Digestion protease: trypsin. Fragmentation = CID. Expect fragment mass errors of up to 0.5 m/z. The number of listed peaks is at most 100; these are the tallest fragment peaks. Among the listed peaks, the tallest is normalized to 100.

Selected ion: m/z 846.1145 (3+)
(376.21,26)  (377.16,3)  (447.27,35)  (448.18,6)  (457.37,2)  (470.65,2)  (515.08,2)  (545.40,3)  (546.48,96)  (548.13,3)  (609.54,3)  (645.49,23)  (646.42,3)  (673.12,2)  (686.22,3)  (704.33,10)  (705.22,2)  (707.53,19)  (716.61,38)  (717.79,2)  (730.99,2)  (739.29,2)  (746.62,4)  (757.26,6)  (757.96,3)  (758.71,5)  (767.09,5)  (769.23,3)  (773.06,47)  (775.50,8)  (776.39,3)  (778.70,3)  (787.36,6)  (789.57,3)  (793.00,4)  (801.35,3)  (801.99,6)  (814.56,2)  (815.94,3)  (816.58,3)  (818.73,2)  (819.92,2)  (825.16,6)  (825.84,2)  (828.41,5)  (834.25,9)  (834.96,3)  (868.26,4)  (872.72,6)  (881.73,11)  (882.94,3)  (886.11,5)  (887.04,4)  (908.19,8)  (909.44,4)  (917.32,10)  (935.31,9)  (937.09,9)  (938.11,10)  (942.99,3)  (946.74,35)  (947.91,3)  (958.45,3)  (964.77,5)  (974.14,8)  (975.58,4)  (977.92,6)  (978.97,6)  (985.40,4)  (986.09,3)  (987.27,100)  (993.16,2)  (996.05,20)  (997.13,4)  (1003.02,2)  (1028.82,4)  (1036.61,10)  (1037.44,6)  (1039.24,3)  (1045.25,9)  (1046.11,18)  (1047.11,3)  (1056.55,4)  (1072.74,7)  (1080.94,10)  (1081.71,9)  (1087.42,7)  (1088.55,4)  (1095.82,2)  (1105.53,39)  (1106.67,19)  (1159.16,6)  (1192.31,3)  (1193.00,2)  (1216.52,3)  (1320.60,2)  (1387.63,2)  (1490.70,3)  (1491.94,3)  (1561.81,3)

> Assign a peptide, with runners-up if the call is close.
TTPYQIAC(+57.02)GISQGLADNTVVAK(+229.16) (high, 99%)

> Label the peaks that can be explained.
y1+ = 376.21 | y1+ iso1 = 377.16 | y2+ = 447.27 | y2+ iso1 = 448.18 | y3+ = 546.48 | y4+ = 645.49 | y4+ iso1 = 646.42 | b6+ = 704.33 | b6+ iso1 = 705.22 | y12-H2O++ = 707.53 | y12++ = 716.61 | y13++ = 773.06 | b7+ = 775.50 | b7+ iso1 = 776.39 | y15++ = 881.73 | y16-H2O++ = 908.19 | b8-H2O+ or y16++ = 917.32 | b8+ = 935.31 | b18++ = 946.74 | y7+ = 975.58 | b19-H2O++ = 987.27 | b19++ = 996.05 | b20-H2O++ = 1036.61 | b20++ = 1045.25 | b21++ = 1080.94 | b10+ = 1105.53 | b10+ iso1 = 1106.67 | b12+ = 1320.60 | b14+ = 1490.70 | b15+ = 1561.81

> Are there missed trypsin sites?
There are none.